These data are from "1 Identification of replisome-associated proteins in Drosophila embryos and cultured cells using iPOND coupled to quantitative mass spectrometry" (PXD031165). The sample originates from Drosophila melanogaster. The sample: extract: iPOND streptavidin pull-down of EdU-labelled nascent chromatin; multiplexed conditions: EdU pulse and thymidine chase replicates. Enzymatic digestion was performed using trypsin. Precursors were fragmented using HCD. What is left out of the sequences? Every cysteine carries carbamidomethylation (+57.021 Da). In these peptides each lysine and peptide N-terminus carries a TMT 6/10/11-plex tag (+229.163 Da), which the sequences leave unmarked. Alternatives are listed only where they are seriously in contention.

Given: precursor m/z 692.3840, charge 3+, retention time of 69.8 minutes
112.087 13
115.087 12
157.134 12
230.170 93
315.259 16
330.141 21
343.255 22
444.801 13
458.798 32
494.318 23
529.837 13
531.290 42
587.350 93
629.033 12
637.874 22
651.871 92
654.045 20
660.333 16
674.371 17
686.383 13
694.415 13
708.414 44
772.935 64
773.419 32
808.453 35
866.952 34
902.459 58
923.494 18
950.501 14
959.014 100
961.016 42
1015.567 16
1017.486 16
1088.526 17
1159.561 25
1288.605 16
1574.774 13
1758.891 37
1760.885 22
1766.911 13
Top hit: ISKEAADELEALRGD 99%
Calculated mass: 2074.1312 Da
Explained intensity: 68%
Bond coverage: 10 of 14
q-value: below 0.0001
Source protein: NADH dehydrogenase [ubiquinone] 1 beta subcomplex subunit 5, mitochondrial (ND-SGDH, Q9VTU2)
Residues: 172-186
Taxon: Drosophila melanogaster
Observed mass: 2074.130 Da
Stretches of unproven order: S2-K3, L12-D15
Ion assignments: 531.29 = y(5) | 660.33 = y(6) | 773.42 = y(7) | 902.46 = y(8) | 1017.49 = y(9) | 1088.53 = y(10) | 1159.56 = y(11) | 1288.61 = y(12) | 866.95 = y(14)(2+) | 343.26 = b(1) | 458.80 = b(4)(2+) | 494.32 = b(5)(2+) | 529.84 = b(6)(2+) | 587.35 = b(7)(2+) | 651.87 = b(8)(2+) | 708.41 = b(9)(2+) | 772.94 = b(10)(2+) | 808.45 = b(11)(2+) | 330.14 = y(3)-NH3 | 315.26 = a(1) | 686.38 = precursor-H2O(3+) | 112.09 = imm. R-NH3 | 230.17 = intact tag